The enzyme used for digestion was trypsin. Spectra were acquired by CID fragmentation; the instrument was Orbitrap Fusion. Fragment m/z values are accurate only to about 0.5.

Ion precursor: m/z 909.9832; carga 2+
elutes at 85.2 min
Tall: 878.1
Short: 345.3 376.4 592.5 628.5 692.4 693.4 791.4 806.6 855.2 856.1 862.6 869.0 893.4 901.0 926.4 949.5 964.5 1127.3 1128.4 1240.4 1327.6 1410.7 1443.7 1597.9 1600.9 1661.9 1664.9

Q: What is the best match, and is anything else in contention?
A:
* [+229.1629]-DM[+15.9949]SLYASLTSEK[+229.1629] 0.99

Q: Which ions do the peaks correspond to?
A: y1 +K[+229.1629] 376.4, y3 +SE 592.5, y4 +T 693.4, y5 +L 806.6, y6 +S 893.4, y7 +A 964.5, b4 692.4, b6 +YA 926.4, b11 1443.7

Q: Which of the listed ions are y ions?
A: y1, y3, y4, y5, y6 and y7.